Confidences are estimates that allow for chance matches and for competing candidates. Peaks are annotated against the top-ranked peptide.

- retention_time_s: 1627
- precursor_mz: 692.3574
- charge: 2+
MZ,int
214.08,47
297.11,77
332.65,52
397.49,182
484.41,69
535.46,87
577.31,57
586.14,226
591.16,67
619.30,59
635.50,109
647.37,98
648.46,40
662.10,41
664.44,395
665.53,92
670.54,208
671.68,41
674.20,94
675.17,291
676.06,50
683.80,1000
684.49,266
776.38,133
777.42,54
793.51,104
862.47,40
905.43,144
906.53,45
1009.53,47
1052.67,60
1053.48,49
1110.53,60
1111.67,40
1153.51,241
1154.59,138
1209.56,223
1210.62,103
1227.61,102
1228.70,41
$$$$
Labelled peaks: 664.44 = y5, 332.65 = y5^2, 793.51 = y6 +E, 397.49 = y6^2, 535.46 = y8^2 +FE, 586.14 = y9^2 +T, 635.50 = y10^2 +V, 214.08 = b2 +NV, 591.16 = b5 +TFE, 1209.56 = b10, 484.41 = y4-NH3, 647.37 = y5-NH3, 776.38 = y6-NH3, 905.43 = y7-NH3, 1052.67 = y8-NH3, 1153.51 = y9-NH3, 297.11 = b3-H2O, 683.80 = p-H2O^2, 648.46 = y5-NH3 iso1, 665.53 = y5 iso1, 777.42 = y6-NH3 iso1, 906.53 = y7-NH3 iso1, 1154.59 = y9-NH3 iso1, 1210.62 = b10 iso1
Candidates: {"NVTFEEYGLRR": "near certain, 99%"}
Calculated mass: 1382.6943 Da
Precursor error: +4.3 ppm
Matched intensity: 72%
From protein: Probable eukaryotic initiation factor 4A (Tb10.70.3290, Q38BK1)
Protein's organism: Trypanosoma brucei
Neutral mass: 1382.700 Da
Stretches of unproven order: F4-E5, Y7-R10

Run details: The sample was obtained from Trypanosoma brucei. Experimental condition: material: cell lysate; treatment: affinity pull-down with TbUMSBP2 bait; extract: high-salt eluate, SDS-PAGE gel band, tryptic digest. Digestion enzyme: trypsin. Data were collected with CID fragmentation on LTQ Orbitrap. Fragments were measured at unit resolution, so match them within 0.5 m/z.